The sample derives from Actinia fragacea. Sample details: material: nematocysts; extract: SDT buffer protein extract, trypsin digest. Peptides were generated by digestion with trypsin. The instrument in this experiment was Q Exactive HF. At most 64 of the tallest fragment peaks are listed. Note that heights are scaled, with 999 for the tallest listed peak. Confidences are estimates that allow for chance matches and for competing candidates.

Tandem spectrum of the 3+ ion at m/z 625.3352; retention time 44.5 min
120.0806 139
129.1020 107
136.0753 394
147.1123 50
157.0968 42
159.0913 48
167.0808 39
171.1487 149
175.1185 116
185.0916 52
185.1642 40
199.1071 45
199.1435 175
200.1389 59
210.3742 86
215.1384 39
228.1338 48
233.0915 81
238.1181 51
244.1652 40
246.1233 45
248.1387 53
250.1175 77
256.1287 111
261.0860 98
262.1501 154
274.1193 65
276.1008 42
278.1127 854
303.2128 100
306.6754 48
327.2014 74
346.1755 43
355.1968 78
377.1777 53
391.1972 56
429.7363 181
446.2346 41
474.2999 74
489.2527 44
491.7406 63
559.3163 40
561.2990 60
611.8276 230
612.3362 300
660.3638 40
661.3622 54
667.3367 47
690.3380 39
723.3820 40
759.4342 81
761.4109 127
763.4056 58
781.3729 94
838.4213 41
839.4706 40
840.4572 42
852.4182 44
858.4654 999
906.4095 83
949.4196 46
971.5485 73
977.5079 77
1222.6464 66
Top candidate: [Gln->pyro-Glu]-QSVPSAVPASGAGGLPPDKR (0.90)
Modifications: cyclisation to pyroglutamate on the N-terminus
Formula: C81H132N24O27
Calculated monoisotopic mass: 1872.9694 Da
Mass error: +7.7 ppm
Matched intensity: 10%
Bonds covered: 6 of 19
Source protein: Uncharacterized protein LOC116289442 (LOC116289442, A0A6P8H761)
Measured neutral mass: 1872.984 Da
Annotation: y1 at 175.1185, y2 at 303.2128, y5(2+) at 306.6754, y8 at 839.4706, y13 at 1222.6464, y13(2+) at 611.8276, y14(2+) at 661.3622, b4-H2O at 377.1777